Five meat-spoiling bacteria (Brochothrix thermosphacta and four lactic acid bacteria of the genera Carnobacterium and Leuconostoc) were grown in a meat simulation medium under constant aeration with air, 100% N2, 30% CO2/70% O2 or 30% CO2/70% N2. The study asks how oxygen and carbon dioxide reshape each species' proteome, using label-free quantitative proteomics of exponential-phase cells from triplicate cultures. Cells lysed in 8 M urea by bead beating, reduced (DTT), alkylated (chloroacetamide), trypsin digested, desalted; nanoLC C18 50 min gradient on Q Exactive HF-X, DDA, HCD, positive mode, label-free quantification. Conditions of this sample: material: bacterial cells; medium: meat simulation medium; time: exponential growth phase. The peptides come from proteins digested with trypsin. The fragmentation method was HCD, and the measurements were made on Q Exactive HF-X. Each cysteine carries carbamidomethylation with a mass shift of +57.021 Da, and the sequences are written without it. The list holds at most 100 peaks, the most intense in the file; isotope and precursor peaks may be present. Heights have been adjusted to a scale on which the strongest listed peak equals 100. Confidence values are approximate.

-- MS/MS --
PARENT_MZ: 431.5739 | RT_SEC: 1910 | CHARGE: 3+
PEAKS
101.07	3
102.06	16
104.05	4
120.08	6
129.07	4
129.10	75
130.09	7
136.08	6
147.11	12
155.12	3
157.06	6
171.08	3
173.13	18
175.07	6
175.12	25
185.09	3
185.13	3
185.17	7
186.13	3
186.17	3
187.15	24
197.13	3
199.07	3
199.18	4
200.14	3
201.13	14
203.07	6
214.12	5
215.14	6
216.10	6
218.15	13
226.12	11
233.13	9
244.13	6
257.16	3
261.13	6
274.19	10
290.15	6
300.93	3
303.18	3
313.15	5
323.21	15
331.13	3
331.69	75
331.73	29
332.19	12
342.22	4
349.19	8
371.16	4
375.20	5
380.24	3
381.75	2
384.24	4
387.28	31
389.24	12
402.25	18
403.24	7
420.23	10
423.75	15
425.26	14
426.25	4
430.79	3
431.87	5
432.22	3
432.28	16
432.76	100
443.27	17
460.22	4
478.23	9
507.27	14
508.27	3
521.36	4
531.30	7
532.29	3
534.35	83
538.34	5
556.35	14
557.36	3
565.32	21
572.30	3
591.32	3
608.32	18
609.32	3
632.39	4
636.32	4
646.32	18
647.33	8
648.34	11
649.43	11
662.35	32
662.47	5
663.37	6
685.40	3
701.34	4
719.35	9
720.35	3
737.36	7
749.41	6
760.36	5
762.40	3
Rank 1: KNVTIETSAMAK (0.99)
Chemical formula: C54H97N15O19S
Theoretical neutral mass: 1291.6806 Da
Precursor mass error: +14.9 ppm
Explained intensity: 26%
Bond coverage: 9 of 11
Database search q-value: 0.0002
Organism: Carnobacterium maltaromaticum
Observed mass: 1291.700 Da
Fragment annotation: E immonium at 102.06, M immonium at 104.05, y1-H2O at 129.10, y1-NH3 at 130.09, y1 at 147.11, y2-H2O at 200.14, y2-NH3 at 201.13, y2 at 218.15, b2-NH3 at 226.12, b3 at 342.22, y3 at 349.19, y4 at 420.23, b4-H2O at 425.26, b4 at 443.27, y5 at 507.27, y5 M+1 at 508.27, b5-H2O at 538.34, b5 at 556.35, b5 M+1 at 557.36, y6 at 608.32, y6 M+1 at 609.32, b6 at 685.40, y7-H2O at 719.35, y7-H2O M+1 at 720.35, y7 at 737.36